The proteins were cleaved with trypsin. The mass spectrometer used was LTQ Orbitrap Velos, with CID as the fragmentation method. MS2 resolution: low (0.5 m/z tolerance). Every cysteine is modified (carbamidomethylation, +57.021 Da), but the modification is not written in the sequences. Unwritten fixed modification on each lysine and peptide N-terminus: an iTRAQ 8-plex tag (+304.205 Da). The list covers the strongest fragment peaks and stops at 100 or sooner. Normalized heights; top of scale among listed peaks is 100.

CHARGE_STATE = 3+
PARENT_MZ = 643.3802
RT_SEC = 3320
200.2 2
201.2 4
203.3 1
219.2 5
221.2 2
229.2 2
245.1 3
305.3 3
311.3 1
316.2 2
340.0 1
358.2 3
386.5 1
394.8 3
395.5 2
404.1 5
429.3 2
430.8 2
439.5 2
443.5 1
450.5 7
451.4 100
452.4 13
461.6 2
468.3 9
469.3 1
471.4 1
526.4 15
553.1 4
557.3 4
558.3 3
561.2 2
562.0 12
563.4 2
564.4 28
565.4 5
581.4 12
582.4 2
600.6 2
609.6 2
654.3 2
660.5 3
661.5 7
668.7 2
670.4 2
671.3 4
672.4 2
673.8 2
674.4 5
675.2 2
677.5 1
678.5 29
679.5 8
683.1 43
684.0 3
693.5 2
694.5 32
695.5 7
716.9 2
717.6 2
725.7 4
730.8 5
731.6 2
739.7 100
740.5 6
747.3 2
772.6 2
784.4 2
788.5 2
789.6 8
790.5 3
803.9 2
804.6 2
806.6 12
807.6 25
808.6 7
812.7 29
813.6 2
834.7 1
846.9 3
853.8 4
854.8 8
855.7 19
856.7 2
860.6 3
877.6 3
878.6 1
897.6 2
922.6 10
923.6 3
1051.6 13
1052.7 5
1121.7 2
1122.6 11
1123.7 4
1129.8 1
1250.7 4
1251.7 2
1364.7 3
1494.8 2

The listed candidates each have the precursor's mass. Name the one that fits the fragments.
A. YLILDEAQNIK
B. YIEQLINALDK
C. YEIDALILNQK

A = YLILDEAQNIK. Tally of matched b and y ions: 21 for A, 8 for B and 8 for C.

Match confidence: almost certain
Peaks accounted for: y1 (451.4), y1 13C (452.4), b1 (468.3), b1 13C (469.3), b6 2+ (526.4), b7 2+ (562.0), y2 (564.4), y2 13C (565.4), b2 (581.4), b2 13C (582.4), y3-H2O (660.5), y3-NH3 (661.5), y3 (678.5), y3 13C (679.5), b9 2+ (683.1), b3 (694.5), b3 13C (695.5), b10 2+ (739.7), b4-H2O or y4-NH3 (789.6), y4 (806.6), b4 (807.6), b4 13C (808.6), y5-NH3 (860.6), y5 (877.6), y5 13C (878.6), b5 (922.6), b5 13C (923.6), b6 (1051.6), b6 13C (1052.7), y7 (1121.7), b7 (1122.6), b7 13C (1123.7), b8 (1250.7), b8 13C (1251.7), b9 (1364.7)